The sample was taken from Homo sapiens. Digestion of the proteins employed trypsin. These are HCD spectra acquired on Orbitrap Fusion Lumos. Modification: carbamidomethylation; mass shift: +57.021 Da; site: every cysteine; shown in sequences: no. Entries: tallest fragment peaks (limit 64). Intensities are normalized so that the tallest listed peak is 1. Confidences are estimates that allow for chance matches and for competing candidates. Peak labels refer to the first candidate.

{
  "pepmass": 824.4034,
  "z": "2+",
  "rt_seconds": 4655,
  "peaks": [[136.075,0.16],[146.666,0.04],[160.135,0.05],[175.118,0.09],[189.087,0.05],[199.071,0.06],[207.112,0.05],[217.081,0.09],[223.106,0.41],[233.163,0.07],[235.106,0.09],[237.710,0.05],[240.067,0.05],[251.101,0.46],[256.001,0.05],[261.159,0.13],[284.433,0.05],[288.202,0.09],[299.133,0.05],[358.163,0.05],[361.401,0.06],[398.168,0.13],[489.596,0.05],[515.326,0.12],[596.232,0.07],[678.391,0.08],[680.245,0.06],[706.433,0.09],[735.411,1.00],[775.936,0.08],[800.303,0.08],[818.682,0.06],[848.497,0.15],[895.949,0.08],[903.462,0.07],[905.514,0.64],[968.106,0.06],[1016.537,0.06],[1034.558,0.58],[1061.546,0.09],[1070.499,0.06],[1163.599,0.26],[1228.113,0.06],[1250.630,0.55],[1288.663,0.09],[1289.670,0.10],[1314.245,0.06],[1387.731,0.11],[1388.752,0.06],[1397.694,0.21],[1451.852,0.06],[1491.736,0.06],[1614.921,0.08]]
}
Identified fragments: 136.075 -> Y immonium, 175.118 -> y1, 189.087 -> int SE-CO, 199.071 -> int SE-H2O, 207.112 -> int FS-CO, 217.081 -> int SE, 223.106 -> a2, 235.106 -> int FS, 251.101 -> b2, 288.202 -> y2, 398.168 -> b3, 515.326 -> y4, 596.232 -> b5-H2O, 678.391 -> y5, 735.411 -> y6, 800.303 -> b7, 848.497 -> y7, 905.514 -> y8, 1016.537 -> y9-H2O, 1034.558 -> y9, 1163.599 -> y10, 1250.630 -> y11, 1397.694 -> y12
First choice: SYFSEEGIGYNIIR - 99%
Mods: none
Formula: C75H110N18O24
Calculated monoisotopic mass: 1646.7940 Da
Explained intensity: 73%
Bond coverage: 11 of 13
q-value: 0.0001
Measured neutral mass: 1646.792 Da